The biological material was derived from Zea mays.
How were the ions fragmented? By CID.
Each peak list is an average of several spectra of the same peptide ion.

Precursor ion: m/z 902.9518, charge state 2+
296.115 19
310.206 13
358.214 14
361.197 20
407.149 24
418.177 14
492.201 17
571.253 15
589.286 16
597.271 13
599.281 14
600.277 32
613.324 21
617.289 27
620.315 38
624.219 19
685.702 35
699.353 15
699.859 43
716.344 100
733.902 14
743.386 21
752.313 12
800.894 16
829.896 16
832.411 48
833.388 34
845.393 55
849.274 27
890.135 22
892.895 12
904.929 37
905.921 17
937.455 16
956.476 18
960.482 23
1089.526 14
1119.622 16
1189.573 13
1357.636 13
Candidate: GFDSPLVEKPDTASDVK (very high)
Share of listed intensity explained: 54% | Order taken from the database: G1-F2, P5-L6, P10-D11, T12-A13, D15-V16
Explained peaks: 310.206 internal-PLV | 361.197 y3 | 407.149 b4 | 589.286 a6 | 599.281 b6-H2O | 617.289 b6 | 620.315 y6 | 699.859 y13++ | 716.344 b7 | 743.386 y14++ | 800.894 y15++ | 829.896 b16++ | 832.411 y8 | 845.393 b8 | 956.476 b9-NH3 | 960.482 y9 | 1089.526 y10 | 1357.636 b13